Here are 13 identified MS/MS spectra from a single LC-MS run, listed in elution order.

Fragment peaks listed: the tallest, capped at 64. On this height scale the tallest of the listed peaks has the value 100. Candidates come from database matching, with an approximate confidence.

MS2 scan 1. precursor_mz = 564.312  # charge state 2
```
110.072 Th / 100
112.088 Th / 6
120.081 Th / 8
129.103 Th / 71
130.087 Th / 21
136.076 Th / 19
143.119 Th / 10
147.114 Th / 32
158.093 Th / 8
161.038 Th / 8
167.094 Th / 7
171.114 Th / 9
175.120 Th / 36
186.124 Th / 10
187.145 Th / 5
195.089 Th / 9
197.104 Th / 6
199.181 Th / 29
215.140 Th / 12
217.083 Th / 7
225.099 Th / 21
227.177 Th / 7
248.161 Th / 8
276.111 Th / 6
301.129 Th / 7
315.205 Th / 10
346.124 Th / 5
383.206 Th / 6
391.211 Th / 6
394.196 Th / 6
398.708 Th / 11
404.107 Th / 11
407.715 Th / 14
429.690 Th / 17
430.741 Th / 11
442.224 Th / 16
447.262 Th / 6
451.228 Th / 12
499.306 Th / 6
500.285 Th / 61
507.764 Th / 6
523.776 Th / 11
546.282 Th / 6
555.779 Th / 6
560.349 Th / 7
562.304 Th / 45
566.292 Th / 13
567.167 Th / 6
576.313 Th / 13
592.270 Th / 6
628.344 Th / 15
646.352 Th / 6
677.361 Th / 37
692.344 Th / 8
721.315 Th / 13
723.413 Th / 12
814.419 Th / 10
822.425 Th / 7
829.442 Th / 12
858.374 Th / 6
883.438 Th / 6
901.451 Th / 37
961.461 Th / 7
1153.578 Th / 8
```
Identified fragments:
175.120  y(1) +R
814.419  y(6)
407.715  y(6)++
901.451  y(7) +S
451.228  y(7)++
507.764  y(8)++ +L
227.177  b(2) +IL
500.285  b(4) +SW
628.344  b(5) +Q
158.093  y(1)-NH3
398.708  y(6)-H2O++
883.438  y(7)-H2O
442.224  y(7)-H2O++
199.181  a(2)
112.088  Imm-R-NH3
Ranked matches:
  ILSWQPDLR	very high
Monoisotopic mass: 1126.6135 Da | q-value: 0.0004 | Measured neutral mass: 1126.609 Da

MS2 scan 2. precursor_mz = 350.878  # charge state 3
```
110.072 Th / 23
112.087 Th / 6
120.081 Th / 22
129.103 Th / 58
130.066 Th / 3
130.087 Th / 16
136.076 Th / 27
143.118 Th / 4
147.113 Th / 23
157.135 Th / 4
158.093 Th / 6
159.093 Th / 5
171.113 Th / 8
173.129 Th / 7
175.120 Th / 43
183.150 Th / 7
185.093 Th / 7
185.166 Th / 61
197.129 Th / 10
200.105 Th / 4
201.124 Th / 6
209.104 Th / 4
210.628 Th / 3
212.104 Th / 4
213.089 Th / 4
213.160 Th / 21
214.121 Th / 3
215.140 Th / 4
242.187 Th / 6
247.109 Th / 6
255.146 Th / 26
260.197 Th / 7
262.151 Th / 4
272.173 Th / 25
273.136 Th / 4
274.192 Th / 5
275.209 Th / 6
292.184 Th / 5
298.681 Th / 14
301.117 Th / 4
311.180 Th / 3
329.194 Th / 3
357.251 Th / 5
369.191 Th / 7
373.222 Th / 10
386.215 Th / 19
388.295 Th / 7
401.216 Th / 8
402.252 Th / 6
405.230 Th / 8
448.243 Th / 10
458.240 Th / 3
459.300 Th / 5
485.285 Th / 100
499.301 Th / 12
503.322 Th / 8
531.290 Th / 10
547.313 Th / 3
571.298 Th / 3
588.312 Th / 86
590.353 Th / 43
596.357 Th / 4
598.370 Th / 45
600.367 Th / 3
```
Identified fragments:
147.113  y(1) +K
260.197  y(2) +L
357.251  y(3) +P
311.180  b(3) +RPG
448.243  b(4) +H
547.313  b(5) +V
129.103  y(1)-H2O
130.087  y(1)-NH3
242.187  y(2)-H2O
110.072  Imm-H
112.087  Imm-R-NH3
120.081  Imm-F
Ranked matches:
  RPGHVFPLK	high
Monoisotopic mass: 1049.6134 Da | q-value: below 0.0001 | Measured neutral mass: 1049.612 Da

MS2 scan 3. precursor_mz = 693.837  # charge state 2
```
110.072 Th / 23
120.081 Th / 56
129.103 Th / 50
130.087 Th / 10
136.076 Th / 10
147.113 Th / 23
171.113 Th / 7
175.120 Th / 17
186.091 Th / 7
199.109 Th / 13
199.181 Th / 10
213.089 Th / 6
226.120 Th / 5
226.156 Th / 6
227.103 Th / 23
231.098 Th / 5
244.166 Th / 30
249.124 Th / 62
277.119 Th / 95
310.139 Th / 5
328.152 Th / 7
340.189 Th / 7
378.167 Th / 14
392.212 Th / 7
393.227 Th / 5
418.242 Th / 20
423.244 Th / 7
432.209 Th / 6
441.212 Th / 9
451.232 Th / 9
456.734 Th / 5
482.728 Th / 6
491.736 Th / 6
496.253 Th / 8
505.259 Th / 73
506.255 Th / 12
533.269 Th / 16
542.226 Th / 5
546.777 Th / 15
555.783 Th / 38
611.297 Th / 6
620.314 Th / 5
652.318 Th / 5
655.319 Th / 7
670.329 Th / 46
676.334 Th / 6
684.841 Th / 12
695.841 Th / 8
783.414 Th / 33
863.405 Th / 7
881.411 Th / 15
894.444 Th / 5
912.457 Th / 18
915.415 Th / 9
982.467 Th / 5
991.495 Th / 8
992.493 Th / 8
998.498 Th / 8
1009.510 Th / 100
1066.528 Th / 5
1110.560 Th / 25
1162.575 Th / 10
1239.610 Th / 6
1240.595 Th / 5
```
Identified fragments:
147.113  y(1) +K
418.242  y(3) +RD
533.269  y(4) +D
670.329  y(5) +H
783.414  y(6) +I
392.212  y(6)++
912.457  y(7) +E
456.734  y(7)++
1009.510  y(8) +P
505.259  y(8)++
1110.560  y(9) +T
555.783  y(9)++
1239.610  y(10) +E
277.119  b(2) +FE
378.167  b(3) +T
129.103  y(1)-H2O
130.087  y(1)-NH3
652.318  y(5)-H2O
894.444  y(7)-H2O
991.495  y(8)-H2O
496.253  y(8)-H2O++
546.777  y(9)-H2O++
611.297  y(10)-H2O++
249.124  a(2)
171.113  internal-TP-CO
199.109  internal-TP
213.089  internal-ET-H2O
227.103  internal-PE
231.098  internal-ET
310.139  internal-ETP-H2O
328.152  internal-ETP
340.189  internal-PEI
110.072  Imm-H
120.081  Imm-F
992.493  y(8)-H2O iso1
Ranked matches:
  FETPEIHDRDK	very high
Monoisotopic mass: 1385.6575 Da | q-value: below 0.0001 | Measured neutral mass: 1385.659 Da

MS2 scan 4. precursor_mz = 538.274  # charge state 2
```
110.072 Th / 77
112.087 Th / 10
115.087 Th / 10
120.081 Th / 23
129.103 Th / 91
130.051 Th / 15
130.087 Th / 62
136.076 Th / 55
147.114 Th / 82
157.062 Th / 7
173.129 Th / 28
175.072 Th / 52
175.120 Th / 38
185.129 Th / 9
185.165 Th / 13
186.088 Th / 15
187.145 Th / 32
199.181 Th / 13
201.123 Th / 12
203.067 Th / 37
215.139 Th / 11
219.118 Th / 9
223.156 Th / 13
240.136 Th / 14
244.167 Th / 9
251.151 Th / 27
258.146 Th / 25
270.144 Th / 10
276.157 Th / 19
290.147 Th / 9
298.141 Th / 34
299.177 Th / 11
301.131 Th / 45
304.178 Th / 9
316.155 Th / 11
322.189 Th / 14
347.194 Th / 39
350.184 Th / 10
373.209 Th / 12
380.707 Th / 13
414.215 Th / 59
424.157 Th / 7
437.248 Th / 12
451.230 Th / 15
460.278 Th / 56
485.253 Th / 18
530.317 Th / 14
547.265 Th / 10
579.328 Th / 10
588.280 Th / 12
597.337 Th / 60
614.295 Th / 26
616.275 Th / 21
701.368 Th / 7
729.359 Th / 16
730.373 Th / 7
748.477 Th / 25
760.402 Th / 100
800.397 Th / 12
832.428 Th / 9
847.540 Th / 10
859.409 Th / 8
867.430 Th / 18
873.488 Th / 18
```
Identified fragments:
147.114  y(1) +K
276.157  y(2) +E
347.194  y(3) +A
460.278  y(4) +L
597.337  y(5) +H
760.402  y(6) +Y
380.707  y(6)++
873.488  y(7) +I
437.248  y(7)++
203.067  b(2) +DS
316.155  b(3) +I
616.275  b(5) +YH
729.359  b(6) +L
800.397  b(7) +A
129.103  y(1)-H2O
130.087  y(1)-NH3
258.146  y(2)-H2O
579.328  y(5)-H2O
298.141  b(3)-H2O
175.072  a(2)
588.280  a(5)
701.368  a(6)
173.129  internal-SI-CO
185.129  internal-LA
201.123  internal-SI
223.156  internal-HL-CO
251.151  internal-HL
301.131  internal-YH
322.189  internal-HLA
414.215  internal-IYH
451.230  internal-HLAE
485.253  internal-YHLA
110.072  Imm-H
136.076  Imm-Y
Ranked matches:
  DSIYHLAEK	very high
Monoisotopic mass: 1074.5346 Da | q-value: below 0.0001 | Measured neutral mass: 1074.533 Da

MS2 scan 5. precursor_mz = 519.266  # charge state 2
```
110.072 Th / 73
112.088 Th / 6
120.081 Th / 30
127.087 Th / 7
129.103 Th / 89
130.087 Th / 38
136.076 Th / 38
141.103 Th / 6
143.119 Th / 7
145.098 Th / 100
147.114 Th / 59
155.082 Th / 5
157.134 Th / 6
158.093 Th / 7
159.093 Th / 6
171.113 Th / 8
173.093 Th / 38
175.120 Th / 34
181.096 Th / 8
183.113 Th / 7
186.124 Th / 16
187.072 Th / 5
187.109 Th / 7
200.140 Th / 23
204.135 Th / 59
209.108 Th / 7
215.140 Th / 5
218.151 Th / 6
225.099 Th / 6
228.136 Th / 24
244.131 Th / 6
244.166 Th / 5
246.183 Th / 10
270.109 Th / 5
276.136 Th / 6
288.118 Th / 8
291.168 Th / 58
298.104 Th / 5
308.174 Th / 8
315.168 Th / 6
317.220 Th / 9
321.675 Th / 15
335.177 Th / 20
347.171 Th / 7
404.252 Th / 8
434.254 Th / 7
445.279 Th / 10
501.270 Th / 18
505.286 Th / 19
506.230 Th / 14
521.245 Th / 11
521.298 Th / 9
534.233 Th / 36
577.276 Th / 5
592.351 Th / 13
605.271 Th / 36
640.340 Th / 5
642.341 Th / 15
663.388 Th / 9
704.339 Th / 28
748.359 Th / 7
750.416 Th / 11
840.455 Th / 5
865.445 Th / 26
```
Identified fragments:
147.114  y(1) +K
246.183  y(2) +V
317.220  y(3) +A
445.279  y(5) +GA
592.351  y(6) +F
663.388  y(7) +A
750.416  y(8) +S
865.445  y(9) +D
173.093  b(2) +TA
288.118  b(3) +D
129.103  y(1)-H2O
130.087  y(1)-NH3
155.082  b(2)-H2O
270.109  b(3)-H2O
145.098  a(2)
276.136  internal-AFG
347.171  internal-AFGA
120.081  Imm-F
Ranked matches:
  TADSAFGAAVK	very high
Monoisotopic mass: 1036.5189 Da | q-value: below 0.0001 | Measured neutral mass: 1036.517 Da

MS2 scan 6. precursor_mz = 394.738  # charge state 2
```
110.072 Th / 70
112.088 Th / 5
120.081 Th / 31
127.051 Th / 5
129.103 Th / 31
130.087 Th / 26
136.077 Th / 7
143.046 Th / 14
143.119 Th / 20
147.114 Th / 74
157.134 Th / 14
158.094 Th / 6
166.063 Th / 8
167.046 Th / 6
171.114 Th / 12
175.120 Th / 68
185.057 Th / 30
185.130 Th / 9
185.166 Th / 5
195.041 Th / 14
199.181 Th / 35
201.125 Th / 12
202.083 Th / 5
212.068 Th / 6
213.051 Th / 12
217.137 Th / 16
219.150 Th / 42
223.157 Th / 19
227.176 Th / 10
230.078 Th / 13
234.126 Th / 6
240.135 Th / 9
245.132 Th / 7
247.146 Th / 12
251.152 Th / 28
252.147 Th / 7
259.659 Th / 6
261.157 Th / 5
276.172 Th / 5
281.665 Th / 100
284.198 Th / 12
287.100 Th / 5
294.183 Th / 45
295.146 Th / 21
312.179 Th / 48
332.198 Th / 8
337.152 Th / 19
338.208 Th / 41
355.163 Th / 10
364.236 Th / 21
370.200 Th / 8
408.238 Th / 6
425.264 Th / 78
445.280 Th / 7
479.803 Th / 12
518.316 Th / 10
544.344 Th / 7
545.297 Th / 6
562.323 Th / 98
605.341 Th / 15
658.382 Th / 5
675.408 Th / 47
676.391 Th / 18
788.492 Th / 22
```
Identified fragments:
147.114  y(1) +K
332.198  y(4) +GAG
445.280  y(5) +I
544.344  y(6) +V
245.132  b(2) +ML
129.103  y(1)-H2O
130.087  y(1)-NH3
217.137  a(2)
Ranked matches:
  MLVIGAGK	high
Monoisotopic mass: 787.4626 Da | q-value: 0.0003 | Measured neutral mass: 787.461 Da

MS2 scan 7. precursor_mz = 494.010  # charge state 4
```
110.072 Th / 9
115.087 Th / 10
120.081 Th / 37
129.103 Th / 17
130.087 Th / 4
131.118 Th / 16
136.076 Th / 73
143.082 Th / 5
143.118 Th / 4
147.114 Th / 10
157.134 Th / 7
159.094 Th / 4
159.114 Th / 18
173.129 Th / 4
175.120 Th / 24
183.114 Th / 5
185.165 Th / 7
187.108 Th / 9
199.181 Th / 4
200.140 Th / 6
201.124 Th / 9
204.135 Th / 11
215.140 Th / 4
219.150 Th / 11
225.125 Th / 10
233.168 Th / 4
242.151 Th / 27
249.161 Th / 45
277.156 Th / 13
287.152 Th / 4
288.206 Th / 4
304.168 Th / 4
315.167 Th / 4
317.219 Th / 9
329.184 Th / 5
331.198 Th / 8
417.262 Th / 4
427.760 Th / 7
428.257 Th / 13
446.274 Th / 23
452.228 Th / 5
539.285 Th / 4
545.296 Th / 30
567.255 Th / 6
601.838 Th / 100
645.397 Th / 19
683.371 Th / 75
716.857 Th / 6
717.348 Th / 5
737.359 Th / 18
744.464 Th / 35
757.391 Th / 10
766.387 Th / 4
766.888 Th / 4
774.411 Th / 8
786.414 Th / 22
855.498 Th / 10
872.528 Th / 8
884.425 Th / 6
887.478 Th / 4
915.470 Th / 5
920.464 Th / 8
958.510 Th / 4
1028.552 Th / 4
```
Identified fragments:
147.114  y(1) +K
331.198  y(3) +PS
958.510  y(8)
716.857  y(12)++
766.387  y(13)++ +V
143.082  b(2) +AA
129.103  y(1)-H2O
130.087  y(1)-NH3
115.087  a(2)
110.072  Imm-H
136.076  Imm-Y
766.888  y(13)++ iso1
Ranked matches:
  AAISVVDEMVHAQYKPSK	high
Monoisotopic mass: 1972.0088 Da | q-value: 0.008 | Measured neutral mass: 1972.011 Da

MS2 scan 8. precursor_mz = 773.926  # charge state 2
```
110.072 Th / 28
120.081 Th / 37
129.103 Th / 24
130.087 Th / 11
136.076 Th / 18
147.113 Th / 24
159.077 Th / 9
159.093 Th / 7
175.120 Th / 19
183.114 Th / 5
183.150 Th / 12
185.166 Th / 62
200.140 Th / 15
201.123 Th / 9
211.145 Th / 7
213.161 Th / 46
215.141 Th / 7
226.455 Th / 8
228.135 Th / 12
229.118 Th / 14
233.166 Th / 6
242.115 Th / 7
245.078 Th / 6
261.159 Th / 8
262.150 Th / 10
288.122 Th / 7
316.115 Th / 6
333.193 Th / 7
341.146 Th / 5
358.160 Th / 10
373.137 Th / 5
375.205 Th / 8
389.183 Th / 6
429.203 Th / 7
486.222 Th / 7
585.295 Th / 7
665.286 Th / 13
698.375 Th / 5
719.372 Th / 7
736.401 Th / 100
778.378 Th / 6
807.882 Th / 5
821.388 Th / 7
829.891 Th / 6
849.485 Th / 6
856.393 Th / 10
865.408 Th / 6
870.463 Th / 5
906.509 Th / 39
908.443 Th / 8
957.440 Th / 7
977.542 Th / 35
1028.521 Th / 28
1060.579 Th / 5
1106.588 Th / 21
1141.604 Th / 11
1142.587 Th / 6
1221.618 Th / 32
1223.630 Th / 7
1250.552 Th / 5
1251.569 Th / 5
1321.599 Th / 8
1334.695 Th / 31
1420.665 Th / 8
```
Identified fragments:
175.120  y(1) +R
262.150  y(2) +S
736.401  y(6)
849.485  y(7) +I
906.509  y(8) +G
977.542  y(9) +A
1106.588  y(10) +E
1221.618  y(11) +D
1334.695  y(12) +L
213.161  b(2) +VI
698.375  b(7)
719.372  y(6)-NH3
185.166  a(2)
183.114  internal-LS-H2O
183.150  internal-IP-CO
201.123  internal-LS
211.145  internal-IP
215.141  internal-TL
229.118  internal-LD
245.078  internal-DE
316.115  internal-DEA
358.160  internal-LDE
373.137  internal-DEAG
429.203  internal-LDEA
136.076  Imm-Y
Ranked matches:
  VILDEAGIPYTLSR	very high
Monoisotopic mass: 1545.8403 Da | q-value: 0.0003 | Measured neutral mass: 1545.837 Da
Probably mixed in: RYTEDIELDDAVHTAILTLK/3 at m/z 772.74, with y(1) 147.113, b(5) 665.286, b(6) 778.378, b(10) 1250.552, b(11) 1321.599, b(12) 1420.665

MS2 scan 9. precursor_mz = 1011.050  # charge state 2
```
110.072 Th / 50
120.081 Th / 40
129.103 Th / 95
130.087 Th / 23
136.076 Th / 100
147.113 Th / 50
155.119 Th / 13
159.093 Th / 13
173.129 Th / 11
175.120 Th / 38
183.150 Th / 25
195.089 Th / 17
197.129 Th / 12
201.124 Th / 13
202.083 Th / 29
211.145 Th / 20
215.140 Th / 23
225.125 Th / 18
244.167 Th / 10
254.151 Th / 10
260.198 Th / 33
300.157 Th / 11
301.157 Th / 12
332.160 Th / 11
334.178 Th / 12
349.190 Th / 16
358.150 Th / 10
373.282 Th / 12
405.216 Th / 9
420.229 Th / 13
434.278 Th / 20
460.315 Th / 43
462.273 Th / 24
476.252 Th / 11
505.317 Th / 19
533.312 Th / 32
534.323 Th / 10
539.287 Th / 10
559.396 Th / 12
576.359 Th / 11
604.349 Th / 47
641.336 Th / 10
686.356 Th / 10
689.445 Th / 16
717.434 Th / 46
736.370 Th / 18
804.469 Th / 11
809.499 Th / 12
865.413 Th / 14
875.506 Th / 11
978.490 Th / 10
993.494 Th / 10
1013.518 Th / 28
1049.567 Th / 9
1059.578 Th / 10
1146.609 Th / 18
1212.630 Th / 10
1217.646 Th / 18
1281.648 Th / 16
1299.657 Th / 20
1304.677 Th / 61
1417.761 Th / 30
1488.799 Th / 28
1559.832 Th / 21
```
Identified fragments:
147.113  y(1) +K
260.198  y(2) +L
373.282  y(3) +L
460.315  y(4) +S
1059.578  y(9)
1146.609  y(10) +S
1217.646  y(11) +A
1304.677  y(12) +S
1417.761  y(13) +I
1488.799  y(14) +A
1559.832  y(15) +A
349.190  b(3) +KGY
462.273  b(4) +L
533.312  b(5) +A
604.349  b(6) +A
717.434  b(7) +I
804.469  b(8) +S
875.506  b(9) +A
1049.567  b(11) +SS
1212.630  b(12) +Y
1299.657  b(13) +S
129.103  y(1)-H2O
130.087  y(1)-NH3
332.160  b(3)-NH3
1281.648  b(13)-H2O
641.336  b(13)-H2O++
434.278  a(4)
505.317  a(5)
173.129  internal-IS-CO
201.124  internal-IS
334.178  internal-GYL
405.216  internal-GYLA
136.076  Imm-Y
Ranked matches:
  KGYLAAISASSYSYVSLLK	very high
Monoisotopic mass: 2020.0881 Da | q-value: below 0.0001 | Measured neutral mass: 2020.085 Da

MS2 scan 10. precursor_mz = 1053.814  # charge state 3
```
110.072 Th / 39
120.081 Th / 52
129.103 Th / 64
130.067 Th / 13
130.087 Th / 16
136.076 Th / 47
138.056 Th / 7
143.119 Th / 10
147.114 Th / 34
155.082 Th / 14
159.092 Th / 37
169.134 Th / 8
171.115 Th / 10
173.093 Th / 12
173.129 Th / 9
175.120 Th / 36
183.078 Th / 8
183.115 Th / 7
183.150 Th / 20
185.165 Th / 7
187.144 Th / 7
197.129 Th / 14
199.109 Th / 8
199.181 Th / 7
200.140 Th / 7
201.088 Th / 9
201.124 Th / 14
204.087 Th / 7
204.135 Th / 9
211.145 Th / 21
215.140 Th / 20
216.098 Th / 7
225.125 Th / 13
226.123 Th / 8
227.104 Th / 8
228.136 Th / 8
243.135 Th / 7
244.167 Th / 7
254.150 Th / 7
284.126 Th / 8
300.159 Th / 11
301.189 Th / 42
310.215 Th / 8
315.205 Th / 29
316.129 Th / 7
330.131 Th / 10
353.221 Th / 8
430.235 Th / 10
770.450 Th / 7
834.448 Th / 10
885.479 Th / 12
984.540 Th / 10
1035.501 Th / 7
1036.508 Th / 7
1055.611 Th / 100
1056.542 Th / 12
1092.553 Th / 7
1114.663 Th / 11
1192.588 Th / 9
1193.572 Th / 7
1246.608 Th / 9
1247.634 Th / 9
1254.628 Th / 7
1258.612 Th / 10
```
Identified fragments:
147.114  y(1) +K
315.205  y(3) +PA
430.235  y(4) +D
770.450  y(8)
885.479  y(9) +D
984.540  y(10) +V
1192.588  y(22)++
201.088  b(2) +EA
330.131  b(3) +E
129.103  y(1)-H2O
130.087  y(1)-NH3
200.140  y(2)-H2O
201.124  y(2)-NH3
183.078  b(2)-H2O
173.093  a(2)
228.136  internal-AGV
284.126  internal-DPA
136.076  Imm-Y
159.092  Imm-W
Ranked matches:
  EAEWEMGYNAMTDKYENLVDAGVIDPAK	high
Monoisotopic mass: 3158.4213 Da | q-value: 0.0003 | Measured neutral mass: 3158.420 Da

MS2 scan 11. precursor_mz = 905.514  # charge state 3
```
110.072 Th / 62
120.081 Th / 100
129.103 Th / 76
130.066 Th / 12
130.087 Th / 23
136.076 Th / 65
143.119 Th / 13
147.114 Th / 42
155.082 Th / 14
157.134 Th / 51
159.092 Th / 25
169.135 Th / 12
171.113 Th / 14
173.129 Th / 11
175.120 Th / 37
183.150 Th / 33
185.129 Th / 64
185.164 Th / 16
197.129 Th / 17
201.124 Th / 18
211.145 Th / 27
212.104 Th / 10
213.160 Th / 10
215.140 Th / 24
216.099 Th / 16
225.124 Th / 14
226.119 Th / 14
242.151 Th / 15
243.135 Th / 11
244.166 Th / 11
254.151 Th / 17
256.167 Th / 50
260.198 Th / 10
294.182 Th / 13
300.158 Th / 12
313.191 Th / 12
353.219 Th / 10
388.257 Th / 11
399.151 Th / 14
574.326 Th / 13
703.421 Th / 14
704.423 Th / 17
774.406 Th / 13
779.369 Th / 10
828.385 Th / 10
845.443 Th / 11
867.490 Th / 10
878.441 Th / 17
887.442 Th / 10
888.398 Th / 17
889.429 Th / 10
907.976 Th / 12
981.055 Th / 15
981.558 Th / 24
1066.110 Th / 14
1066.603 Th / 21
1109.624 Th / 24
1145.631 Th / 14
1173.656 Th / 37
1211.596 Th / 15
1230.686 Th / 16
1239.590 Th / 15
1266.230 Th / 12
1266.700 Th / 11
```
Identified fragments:
147.114  y(1) +K
260.198  y(2) +I
388.257  y(4) +AG
574.326  y(6) +GE
774.406  y(8) +AE
845.443  y(9) +A
981.055  y(19)++
1066.110  y(21)++ +GI
1109.624  y(22)++ +S
1173.656  y(24)++ +GA
185.129  b(2) +AL
256.167  b(3) +A
129.103  y(1)-H2O
130.087  y(1)-NH3
703.421  b(15)-H2O++
157.134  a(2)
216.099  internal-GAS
242.151  internal-ALG
313.191  internal-ALGA
120.081  Imm-F
981.558  y(19)++ iso1
1066.603  y(21)++ iso1
Ranked matches:
  ALALGASGIFIGRPVVFSLAAEGEAGIK	high
Monoisotopic mass: 2713.5167 Da | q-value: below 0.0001 | Measured neutral mass: 2713.520 Da

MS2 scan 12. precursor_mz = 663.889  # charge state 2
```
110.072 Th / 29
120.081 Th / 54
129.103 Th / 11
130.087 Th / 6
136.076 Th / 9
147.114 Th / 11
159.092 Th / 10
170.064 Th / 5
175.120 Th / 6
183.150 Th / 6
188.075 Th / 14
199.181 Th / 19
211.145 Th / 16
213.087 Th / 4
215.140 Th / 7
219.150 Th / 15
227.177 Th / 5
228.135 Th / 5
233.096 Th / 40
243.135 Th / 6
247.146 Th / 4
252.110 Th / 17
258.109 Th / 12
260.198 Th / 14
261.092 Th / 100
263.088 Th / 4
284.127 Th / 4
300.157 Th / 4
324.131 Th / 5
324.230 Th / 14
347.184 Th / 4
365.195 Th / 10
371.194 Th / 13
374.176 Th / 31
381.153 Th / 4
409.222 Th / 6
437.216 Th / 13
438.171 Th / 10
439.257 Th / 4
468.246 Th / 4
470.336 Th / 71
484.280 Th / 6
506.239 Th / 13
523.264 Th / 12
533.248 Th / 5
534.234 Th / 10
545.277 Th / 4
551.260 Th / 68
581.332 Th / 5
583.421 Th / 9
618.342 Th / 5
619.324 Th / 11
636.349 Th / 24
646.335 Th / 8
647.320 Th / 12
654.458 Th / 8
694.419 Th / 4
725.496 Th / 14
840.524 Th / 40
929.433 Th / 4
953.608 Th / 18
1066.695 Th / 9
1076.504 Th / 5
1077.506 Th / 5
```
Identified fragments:
147.114  y(1) +K
260.198  y(2) +L
470.336  y(4) +PL
583.421  y(5) +L
654.458  y(6) +A
725.496  y(7) +A
840.524  y(8) +D
953.608  y(9) +I
1066.695  y(10) +L
261.092  b(2) +ME
374.176  b(3) +L
129.103  y(1)-H2O
130.087  y(1)-NH3
233.096  a(2)
183.150  internal-LP-CO
199.181  internal-LI-CO
211.145  internal-LP
215.140  internal-EL-CO
227.177  internal-LI
243.135  internal-EL
258.109  internal-DAA
300.157  internal-IDA
324.230  internal-LPL
371.194  internal-IDAA
Ranked matches:
  MELIDAALPLLK	very high
Monoisotopic mass: 1325.7629 Da | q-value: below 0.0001 | Measured neutral mass: 1325.763 Da

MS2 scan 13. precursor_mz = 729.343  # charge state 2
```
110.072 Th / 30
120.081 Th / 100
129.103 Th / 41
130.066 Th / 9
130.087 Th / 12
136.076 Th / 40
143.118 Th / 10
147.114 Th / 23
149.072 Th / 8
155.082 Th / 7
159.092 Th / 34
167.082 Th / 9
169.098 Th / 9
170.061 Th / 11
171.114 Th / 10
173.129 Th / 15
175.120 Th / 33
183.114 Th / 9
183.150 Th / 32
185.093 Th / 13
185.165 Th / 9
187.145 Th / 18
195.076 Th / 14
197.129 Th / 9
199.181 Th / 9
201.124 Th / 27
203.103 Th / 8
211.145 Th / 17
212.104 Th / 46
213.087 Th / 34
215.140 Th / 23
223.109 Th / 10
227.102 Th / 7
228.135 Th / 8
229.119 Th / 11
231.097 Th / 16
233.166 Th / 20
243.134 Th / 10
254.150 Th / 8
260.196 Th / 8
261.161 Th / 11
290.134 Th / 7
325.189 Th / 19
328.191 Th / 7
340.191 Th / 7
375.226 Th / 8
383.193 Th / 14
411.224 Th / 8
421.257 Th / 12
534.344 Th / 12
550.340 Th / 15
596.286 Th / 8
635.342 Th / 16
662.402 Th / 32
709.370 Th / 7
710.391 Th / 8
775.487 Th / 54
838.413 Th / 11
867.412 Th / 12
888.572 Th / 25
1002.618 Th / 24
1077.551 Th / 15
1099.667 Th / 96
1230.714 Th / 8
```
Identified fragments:
147.114  y(1) +K
411.224  y(3) +TY
710.391  y(5) +WL
129.103  y(1)-H2O
130.087  y(1)-NH3
290.134  a(2)
136.076  Imm-Y
159.092  Imm-W
Ranked matches:
  WMDLSDWLTYK	high
Monoisotopic mass: 1456.6697 Da | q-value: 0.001 | Measured neutral mass: 1456.671 Da

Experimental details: The digest was prepared with trypsin. Method used for fragmentation: HCD.